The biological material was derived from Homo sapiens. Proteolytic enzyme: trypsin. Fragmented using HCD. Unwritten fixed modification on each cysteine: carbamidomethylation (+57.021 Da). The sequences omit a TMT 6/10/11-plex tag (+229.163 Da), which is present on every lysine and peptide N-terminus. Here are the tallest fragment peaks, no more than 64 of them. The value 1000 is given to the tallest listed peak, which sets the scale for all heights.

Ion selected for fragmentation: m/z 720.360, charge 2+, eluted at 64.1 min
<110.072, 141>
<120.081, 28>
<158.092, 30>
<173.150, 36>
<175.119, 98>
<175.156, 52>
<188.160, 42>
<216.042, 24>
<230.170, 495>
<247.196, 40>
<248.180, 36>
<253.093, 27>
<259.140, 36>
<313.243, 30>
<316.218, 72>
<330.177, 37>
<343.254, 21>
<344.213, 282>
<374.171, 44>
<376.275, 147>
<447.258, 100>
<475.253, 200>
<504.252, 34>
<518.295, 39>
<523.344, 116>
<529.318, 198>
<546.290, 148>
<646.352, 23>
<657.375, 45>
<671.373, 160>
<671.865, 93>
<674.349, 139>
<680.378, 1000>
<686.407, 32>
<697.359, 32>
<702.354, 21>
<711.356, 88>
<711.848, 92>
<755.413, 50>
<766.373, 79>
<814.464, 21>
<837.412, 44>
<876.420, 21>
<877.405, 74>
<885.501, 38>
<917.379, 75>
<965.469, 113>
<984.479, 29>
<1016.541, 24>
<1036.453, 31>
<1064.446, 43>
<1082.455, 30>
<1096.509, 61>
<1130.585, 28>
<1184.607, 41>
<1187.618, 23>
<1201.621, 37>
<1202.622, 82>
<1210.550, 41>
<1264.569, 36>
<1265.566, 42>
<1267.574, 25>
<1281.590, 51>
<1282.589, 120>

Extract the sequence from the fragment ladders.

The precursor is at m/z 720.360, its charge is 2+, and its neutral mass is 1438.705 Da.

The y ions, taken from the C-terminus, build up from water plus a proton (19.018):
y1 376.275: +357.257 = K(+229.16)
y2 523.344: +147.069 = F
y3 766.373: +243.029 = Y(+79.97)
y5 965.469: +199.096 = a gap that may be A + Q (this step gives no order)
y6 1096.509: +131.040 = M
Going from the last y ion to the whole peptide (MH+): 343.20 = N with the terminal +229.16

b series from the N-terminal end, starting value H+ (1.007):
b1 344.213: +343.206 = N with the terminal +229.16
b2 475.253: +131.040 = M
b3 546.290: +71.037 = A
b4 674.349: +128.059 = Q
b5 917.379: +243.030 = Y(+79.97)
b6 1064.446: +147.067 = F
MH+ - H2O - last b ion: 357.26 = K(+229.16)

The matching sequence is NMAQY[+79.9663]FK, which has a calculated mass of 1438.709 Da.

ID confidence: 0.99
Matched peaks: cleaved tag (230.170), b1 (344.213), b2 (475.253), precursor-H3PO4²⁺ (671.373), b3 (546.290), y1 (376.275), b4 (674.349), y2 (523.344), y5 (965.469), a2 (447.258), precursor-NH3²⁺ (711.848), precursor-H2O²⁺ (711.356), y3 (766.373), b5 (917.379), y4-NH3 (877.405), a1 (316.218), y6 (1096.509), b6 (1064.446), a3 (518.295), a6 (1036.453), imm. F (120.081), imm. Y(ph) (216.042), a4 (646.352), y4-H2O (876.420)